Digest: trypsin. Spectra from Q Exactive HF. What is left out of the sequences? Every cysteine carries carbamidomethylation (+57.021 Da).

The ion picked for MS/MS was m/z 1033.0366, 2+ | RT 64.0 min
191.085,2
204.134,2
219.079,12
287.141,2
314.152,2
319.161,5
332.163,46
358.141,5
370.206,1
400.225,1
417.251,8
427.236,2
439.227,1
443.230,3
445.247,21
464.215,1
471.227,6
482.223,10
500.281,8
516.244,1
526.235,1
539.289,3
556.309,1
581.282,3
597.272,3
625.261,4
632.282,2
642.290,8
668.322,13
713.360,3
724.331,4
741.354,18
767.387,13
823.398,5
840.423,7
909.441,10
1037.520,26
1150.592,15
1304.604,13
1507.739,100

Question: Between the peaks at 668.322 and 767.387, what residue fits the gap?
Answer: The distance between the peaks is 99.065, which fits the residue mass of valine (V), 99.068.

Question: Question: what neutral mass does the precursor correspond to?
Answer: The value is 2064.059 Da, the product of (m/z − 1.00728) and 2.

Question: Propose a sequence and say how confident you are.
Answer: SMLIIPEMIGNVVSVYN[Deamidated]GK (very high, 99%)

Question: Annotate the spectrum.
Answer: {"y2": 204.13, "y3": 319.16, "y4": 482.22, "y6": 668.32, "y7": 767.39, "y10": 1037.52, "y11": 1150.59, "y14": 1507.74, "b2": 219.08, "b3": 332.16, "b4": 445.25, "y4-H2O": 464.22, "b3-H2O": 314.15, "b4-H2O": 427.24, "a2": 191.09, "a4": 417.25, "PEM internal": 358.14, "GNVV internal": 370.21, "IPEM internal": 471.23, "PEMIGN internal": 642.29}

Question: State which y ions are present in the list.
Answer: y2, y3, y4, y6, y7, y10, y11 and y14.

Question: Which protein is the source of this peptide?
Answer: 40S ribosomal protein S15 (PPAR00522_LOCUS2500, A0A7S0UPX5, Polytomella parva), residues 93 to 111.

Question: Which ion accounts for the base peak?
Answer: The ion y14 accounts for m/z 1507.739: the last 14 residues (PEMIGNVVSVYNGK), charge 1+.

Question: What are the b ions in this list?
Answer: b2, b3 and b4.